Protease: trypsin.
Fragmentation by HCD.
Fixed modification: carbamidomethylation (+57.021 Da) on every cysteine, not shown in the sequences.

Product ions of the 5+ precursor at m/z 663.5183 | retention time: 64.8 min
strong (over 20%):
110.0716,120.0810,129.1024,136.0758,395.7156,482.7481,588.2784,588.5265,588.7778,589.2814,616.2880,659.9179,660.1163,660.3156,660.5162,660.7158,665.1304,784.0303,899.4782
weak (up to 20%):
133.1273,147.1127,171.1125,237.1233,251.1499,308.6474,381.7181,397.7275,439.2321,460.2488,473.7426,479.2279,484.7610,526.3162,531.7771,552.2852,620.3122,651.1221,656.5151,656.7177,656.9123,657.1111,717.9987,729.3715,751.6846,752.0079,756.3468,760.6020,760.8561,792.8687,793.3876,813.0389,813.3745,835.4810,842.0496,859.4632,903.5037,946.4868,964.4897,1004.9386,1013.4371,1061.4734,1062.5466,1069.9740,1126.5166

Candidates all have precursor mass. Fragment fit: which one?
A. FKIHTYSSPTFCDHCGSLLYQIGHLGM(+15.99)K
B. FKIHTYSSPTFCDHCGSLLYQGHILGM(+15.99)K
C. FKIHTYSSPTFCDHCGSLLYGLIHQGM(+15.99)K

FKIHTYSSPTFCDHCGSLLYGLIHQGM(+15.99)K, option C. Compare the matched b and y ions: 18 for A, 18 for B and 22 for C.

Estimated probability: 0.99
Assignments: 110.0716 [Imm-H] | 120.0810 [Imm-F] | 129.1024 [y1-H2O] | 136.0758 [Imm-Y] | 147.1127 [y1] | 171.1125 [GL internal] | 251.1499 [IH internal] | 308.6474 [y5^2] | 395.7156 [b6^2] | 439.2321 [b7^2] | 473.7426 [b8-H2O^2] | 479.2279 [y4] | 482.7481 [b8^2] | 526.3162 [b4] | 531.7771 [y9^2] | 552.2852 [y5-CH4SO] | 616.2880 [y5] | 659.9179 [prec-H2O^5] | 660.1163 [prec-NH3^5] | 660.3156 [prec-NH3^5 isotope] | 660.5162 [prec-NH3^5 2nd isotope] | 660.7158 [prec-NH3^5 3rd isotope] | 717.9987 [y18^3] | 729.3715 [y6] | 751.6846 [y19^3] | 784.0303 [y20^3] | 792.8687 [b13^2] | 813.0389 [y21^3] | 813.3745 [y21^3 isotope] | 835.4810 [y8-CH4SO] | 842.0496 [y22^3] | 899.4782 [y8] | 946.4868 [b8-H2O] | 964.4897 [b8] | 1013.4371 [b17^2] | 1062.5466 [y9] | 1069.9740 [b18^2] | 1126.5166 [b19^2]